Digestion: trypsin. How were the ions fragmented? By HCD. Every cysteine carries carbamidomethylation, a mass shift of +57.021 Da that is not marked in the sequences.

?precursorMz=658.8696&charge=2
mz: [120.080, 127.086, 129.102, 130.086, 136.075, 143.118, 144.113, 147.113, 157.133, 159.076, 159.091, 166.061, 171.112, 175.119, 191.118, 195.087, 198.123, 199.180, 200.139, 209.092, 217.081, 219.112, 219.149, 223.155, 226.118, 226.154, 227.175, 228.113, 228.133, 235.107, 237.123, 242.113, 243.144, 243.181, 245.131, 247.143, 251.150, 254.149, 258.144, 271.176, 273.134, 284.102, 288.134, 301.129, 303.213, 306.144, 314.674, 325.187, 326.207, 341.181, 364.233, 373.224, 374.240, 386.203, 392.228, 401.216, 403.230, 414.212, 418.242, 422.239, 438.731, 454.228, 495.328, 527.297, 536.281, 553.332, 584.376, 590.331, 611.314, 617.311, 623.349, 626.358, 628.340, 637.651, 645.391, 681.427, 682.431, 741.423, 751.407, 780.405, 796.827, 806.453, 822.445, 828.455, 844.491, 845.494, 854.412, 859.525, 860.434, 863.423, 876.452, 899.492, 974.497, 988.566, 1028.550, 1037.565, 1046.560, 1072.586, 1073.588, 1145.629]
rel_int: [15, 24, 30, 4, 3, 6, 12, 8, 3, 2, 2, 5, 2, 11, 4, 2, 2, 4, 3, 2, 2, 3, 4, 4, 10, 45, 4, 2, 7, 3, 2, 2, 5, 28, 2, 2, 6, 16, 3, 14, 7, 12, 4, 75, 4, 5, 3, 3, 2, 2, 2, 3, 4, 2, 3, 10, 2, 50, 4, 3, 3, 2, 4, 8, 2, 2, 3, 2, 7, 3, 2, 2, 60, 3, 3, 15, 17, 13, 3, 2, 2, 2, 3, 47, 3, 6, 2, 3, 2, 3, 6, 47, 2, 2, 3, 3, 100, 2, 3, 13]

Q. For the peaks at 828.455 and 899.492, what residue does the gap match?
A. The match is alanine (A): gap 71.037, residue mass 71.037.

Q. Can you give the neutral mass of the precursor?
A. With 1.00728 as the proton mass, (m/z − 1.00728) × 2 = 1315.725 Da.

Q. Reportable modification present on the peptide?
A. Yes, it has carbamylation on the N-terminus.

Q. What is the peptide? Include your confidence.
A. [+43.0058]-KVFASLPQVER
Confidence: 0.85
Other candidates: K[+43.0058]VFASLPQVER (prob. 0.15)

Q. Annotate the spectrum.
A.
175.119 → y1
403.230 → y3
628.340 → y5
314.674 → y5^2+
741.423 → y6
828.455 → y7
899.492 → y8
1046.560 → y9
1145.629 → y10
271.176 → b2
418.242 → b3
386.203 → y3-NH3
611.314 → y5-NH3
1028.550 → y9-H2O
254.149 → b2-NH3
401.216 → b3-NH3
144.113 → a1
243.181 → a2
159.076 → int. AS
191.118 → int. FA-CO
198.123 → int. PQ-CO
200.139 → int. QV-CO
219.112 → int. FA
219.149 → int. VF-CO
226.118 → int. PQ
228.133 → int. QV
247.143 → int. VF
288.134 → int. FAS-H2O
306.144 → int. FAS
325.187 → int. PQV
454.228 → int. PQVE
120.080 → F immonium

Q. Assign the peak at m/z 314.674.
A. The annotation at m/z 314.674 is y5^2+, which stands for the last 5 residues (PQVER), charge 2+.

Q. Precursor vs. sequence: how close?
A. From the calculated m/z, 658.8697, an error of -0.1 ppm follows.

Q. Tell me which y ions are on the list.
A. y1, y3, y5, y6, y7, y8, y9 and y10.